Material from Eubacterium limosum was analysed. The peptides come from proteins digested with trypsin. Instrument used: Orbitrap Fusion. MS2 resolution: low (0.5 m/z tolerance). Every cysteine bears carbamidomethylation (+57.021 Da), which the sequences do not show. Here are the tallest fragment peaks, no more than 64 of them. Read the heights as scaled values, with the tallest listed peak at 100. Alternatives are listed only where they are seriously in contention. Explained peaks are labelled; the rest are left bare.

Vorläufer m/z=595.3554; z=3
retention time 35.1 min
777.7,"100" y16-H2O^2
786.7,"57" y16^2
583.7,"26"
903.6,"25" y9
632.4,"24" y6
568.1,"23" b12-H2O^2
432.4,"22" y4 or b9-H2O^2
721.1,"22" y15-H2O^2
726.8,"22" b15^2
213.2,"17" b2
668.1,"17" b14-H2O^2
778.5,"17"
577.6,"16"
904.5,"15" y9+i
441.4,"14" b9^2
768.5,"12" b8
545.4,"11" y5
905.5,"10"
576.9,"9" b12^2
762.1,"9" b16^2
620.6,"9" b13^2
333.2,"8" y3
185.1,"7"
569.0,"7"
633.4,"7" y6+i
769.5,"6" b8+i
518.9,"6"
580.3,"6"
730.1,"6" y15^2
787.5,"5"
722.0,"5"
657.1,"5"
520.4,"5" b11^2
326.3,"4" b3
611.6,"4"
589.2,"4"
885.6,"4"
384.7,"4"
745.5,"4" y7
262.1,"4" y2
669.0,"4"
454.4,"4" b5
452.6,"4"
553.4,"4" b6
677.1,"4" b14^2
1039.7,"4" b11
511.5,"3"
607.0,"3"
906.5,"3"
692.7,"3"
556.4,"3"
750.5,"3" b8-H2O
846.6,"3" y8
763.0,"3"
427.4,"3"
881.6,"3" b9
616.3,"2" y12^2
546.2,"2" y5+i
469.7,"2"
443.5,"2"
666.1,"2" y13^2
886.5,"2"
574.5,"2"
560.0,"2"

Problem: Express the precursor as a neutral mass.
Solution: That works out to 1783.044 Da: (m/z − 1.00728) × 3.

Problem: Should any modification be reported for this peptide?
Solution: No modifications to list.

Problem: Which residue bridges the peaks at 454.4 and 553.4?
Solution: Here the gap is 99.0, a match for valine (V) with its residue mass of 99.1.

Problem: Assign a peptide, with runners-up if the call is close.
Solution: VILGAVNTLGTLSIVADK (firm)

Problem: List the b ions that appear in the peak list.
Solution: b2, b3, b5, b6, b8, b9, b11, b12, b13, b14, b15 and b16.